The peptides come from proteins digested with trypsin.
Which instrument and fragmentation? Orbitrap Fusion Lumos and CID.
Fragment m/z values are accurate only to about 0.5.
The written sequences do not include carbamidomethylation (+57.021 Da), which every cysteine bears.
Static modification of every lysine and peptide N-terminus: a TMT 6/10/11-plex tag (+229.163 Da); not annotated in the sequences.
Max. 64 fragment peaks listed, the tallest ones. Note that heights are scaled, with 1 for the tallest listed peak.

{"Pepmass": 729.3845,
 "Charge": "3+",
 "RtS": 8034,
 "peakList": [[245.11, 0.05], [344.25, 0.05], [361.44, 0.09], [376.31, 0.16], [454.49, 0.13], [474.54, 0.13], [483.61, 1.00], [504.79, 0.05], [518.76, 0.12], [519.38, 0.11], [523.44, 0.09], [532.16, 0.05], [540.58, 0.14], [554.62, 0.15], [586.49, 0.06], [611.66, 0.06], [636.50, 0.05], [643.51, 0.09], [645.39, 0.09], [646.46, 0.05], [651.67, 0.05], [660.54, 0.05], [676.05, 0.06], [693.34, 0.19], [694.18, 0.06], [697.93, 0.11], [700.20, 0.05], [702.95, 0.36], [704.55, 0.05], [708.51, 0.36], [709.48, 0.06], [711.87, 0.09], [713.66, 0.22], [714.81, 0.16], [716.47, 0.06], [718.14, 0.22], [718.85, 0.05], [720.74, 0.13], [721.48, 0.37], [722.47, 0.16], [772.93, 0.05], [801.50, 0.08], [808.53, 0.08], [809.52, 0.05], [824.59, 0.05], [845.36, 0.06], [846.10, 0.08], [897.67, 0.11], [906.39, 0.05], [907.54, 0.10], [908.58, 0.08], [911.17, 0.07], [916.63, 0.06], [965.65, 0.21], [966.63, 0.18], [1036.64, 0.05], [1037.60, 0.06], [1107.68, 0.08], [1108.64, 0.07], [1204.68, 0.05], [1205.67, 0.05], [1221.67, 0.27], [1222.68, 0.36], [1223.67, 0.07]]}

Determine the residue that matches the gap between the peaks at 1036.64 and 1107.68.
Taking the difference yields 71.04, in agreement with alanine (A), residue mass 71.04.

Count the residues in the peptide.
It has 15 residues.

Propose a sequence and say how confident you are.
1) NPGFYVEANPM(ox)PTFK: 99%

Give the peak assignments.
344.25 is b1; 361.44 is y4^2; 376.31 is y1; 454.49 is b6^2; 483.61 is y6^2; 518.76 is b7^2; 523.44 is y2; 540.58 is y7^2; 554.62 is b8^2; 645.39 is b4; 646.46 is b4 iso1; 704.55 is y4-17; 721.48 is y4; 722.47 is y4 iso1; 772.93 is b12-18^2; 808.53 is b5; 809.52 is b5 iso1; 907.54 is b6; 965.65 is y6; 1036.64 is b7; 1107.68 is b8; 1108.64 is b8 iso1; 1204.68 is b9-17; 1221.67 is b9

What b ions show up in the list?
b1, b4, b5, b6, b7, b8 and b9.